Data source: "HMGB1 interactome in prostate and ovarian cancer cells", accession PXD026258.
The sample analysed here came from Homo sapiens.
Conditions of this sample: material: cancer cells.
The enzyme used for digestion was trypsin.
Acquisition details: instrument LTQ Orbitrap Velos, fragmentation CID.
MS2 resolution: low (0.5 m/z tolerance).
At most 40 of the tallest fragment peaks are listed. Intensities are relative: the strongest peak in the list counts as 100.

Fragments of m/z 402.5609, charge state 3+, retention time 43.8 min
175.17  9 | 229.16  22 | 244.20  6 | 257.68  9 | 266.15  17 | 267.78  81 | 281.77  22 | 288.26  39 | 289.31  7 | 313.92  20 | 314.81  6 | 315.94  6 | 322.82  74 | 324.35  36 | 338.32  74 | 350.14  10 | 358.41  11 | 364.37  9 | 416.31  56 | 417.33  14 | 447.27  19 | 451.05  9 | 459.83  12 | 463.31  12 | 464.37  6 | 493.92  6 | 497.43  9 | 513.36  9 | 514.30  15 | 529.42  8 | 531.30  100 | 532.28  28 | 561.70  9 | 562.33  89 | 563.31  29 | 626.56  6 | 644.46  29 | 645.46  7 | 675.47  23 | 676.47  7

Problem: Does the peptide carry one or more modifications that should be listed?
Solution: No, none.

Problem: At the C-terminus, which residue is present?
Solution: R (arginine).

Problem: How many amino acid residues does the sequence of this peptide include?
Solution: The peptide is 10 residues long.

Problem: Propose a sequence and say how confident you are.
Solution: FLITSNNQLR
Confidence in the match: near certain

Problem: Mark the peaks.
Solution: [(562.33, "b5"), (322.82, "y5++"), (416.31, "y3"), (288.26, "y2"), (644.46, "y5"), (563.31, "b5 iso1"), (281.77, "b5++"), (417.33, "y3 iso1"), (459.83, "b8++"), (175.17, "y1"), (513.36, "y4-NH3"), (645.46, "y5 iso1"), (244.20, "b2-NH3")]

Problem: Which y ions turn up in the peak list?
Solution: y1, y2, y3 and y5.

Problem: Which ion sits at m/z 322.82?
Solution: Ion y5++ is the peak at m/z 322.82: the last 5 residues (NNQLR), charge 2+.